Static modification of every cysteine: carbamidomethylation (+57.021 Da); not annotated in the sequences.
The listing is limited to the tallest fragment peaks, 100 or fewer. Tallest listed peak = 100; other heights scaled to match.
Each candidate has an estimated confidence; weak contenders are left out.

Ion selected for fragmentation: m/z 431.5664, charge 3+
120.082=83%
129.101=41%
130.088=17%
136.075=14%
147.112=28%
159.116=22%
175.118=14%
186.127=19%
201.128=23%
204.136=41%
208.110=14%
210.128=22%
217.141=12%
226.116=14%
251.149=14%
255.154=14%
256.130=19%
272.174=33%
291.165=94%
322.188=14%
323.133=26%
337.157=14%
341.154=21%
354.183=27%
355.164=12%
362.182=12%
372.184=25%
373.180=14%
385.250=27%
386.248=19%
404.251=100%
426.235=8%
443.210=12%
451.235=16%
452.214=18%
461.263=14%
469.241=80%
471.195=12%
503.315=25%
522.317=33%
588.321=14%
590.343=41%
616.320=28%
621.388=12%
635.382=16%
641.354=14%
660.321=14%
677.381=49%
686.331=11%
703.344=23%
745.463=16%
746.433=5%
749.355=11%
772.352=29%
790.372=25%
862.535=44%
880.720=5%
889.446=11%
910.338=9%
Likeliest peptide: KNEPFSSVLSGK
Conf.: 0.99
Other possibilities: nothing close
Modified residues: none
Chemical formula: C57H93N15O19
Explained intensity: 58%
Source protein: Complement factor H-related 1 (Cfhr1, Q61406)
Position in protein: 43-54
Precursor neutral mass: 1291.677 Da
Annotated peaks: 120.082 (imm. F) | 129.101 (y1-H2O) | 130.088 (y1-NH3) | 147.112 (y1) | 204.136 (y2) | 226.116 (b2-NH3) | 291.165 (y3) | 354.183 (b3-H2O) | 355.164 (b3-NH3) | 372.184 (b3) | 404.251 (y4) | 451.235 (b4-H2O) | 452.214 (b4-NH3) | 461.263 (y9^2) | 469.241 (b4) | 503.315 (y5) | 590.343 (y6) | 616.320 (b5) | 677.381 (y7) | 703.344 (b6) | 772.352 (b7-H2O) | 790.372 (b7) | 889.446 (b8)

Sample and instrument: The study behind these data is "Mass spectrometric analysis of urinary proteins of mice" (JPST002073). The sample was taken from Mus musculus. The study identifies urinary proteins that rise when proximal tubular endocytic uptake via megalin is lost. Urine from conditional megalin knockout mice was compared with control mice, and urine from cilastatin-treated C57BL/6J mice with vehicle-treated mice, with four mice per group and two injections per sample. Conditions of this sample: material: urine. Proteins were proteolysed with trypsin. These spectra were measured on TripleTOF 5600.